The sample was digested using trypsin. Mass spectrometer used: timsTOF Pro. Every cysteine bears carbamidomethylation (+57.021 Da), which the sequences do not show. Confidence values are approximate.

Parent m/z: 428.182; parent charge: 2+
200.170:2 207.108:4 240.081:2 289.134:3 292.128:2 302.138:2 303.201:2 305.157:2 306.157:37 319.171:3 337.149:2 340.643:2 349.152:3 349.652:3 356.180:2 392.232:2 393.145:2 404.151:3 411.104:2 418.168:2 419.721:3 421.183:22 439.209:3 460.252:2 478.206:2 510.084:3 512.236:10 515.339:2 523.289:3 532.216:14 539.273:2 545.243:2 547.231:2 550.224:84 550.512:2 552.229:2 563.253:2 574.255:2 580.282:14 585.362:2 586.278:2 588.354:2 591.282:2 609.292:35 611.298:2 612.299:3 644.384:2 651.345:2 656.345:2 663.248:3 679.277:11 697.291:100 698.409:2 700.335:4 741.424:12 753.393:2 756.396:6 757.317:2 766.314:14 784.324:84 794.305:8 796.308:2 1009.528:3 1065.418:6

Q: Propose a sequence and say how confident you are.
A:
* ASFEDMR, probability 95%

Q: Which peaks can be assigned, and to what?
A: 697.29 [y5], 550.22 [y4], 784.32 [y6], 306.16 [y2], 421.18 [y3], 532.22 [y4-H2O], 766.31 [y6-H2O], 679.28 [y5-H2O], 349.15 [y5++], 289.13 [y2-NH3]

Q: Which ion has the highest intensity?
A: It is y5 at m/z 697.291: the last 5 residues (FEDMR), charge 1+.